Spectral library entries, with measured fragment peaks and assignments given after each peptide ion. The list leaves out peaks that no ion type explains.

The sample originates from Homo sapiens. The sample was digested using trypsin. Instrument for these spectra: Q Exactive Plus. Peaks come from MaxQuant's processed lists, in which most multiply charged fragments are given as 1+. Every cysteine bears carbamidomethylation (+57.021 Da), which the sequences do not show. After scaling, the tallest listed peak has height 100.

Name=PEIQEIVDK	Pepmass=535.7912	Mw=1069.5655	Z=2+
Product m/z,Height,assignment
84.045,16,Imm-E-H2O
84.081,41,Imm-K-NH3
86.097,100,Imm-L/I
88.040,7,Imm-D
101.071,12,Imm-Q
102.055,13,Imm-E
129.102,46,y1-H2O
130.086,27,y1-NH3
147.113,38,y1
199.108,67,a2
227.102,64,b2
244.130,8,y2-H2O
245.112,6,y2-NH3
262.140,53,y2
340.187,16,b3
353.181,13,int. EIQ-H2O
361.209,20,y3
366.204,7,y6 2+
371.193,43,int. EIQ
468.244,8,b4
474.293,10,y4
500.236,9,int. EIQE
597.289,12,b5
603.335,5,y5
731.393,5,y6
844.481,6,y7
Confidence: 99%

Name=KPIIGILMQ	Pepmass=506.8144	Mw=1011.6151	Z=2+
Product m/z,Height,assignment
84.045,12,Imm-Q-NH3
84.081,16,Imm-K-NH3
86.097,61,Imm-L/I
101.071,9,Imm-Q
104.053,34,Imm-M
130.049,52,y1-NH3
143.117,1,int. IG-CO
147.076,100,y1
171.111,3,int. IG
183.148,7,int. PI-CO
209.128,1,b2-NH3
211.143,9,int. PI
226.154,4,b2
261.089,4,y2-NH3
278.115,20,y2
284.195,9,int. IIG
321.226,7,b3-H2O
324.227,4,int. PII
339.238,14,b3
381.249,9,int. PIIG
415.238,1,int. GILM
452.321,9,b4
494.332,6,int. PIIGI
509.341,7,b5
594.432,2,a6
607.415,3,int. PIIGIL
622.428,29,b6
707.514,4,a7
735.510,31,b7
866.551,6,b8
Confidence: 99%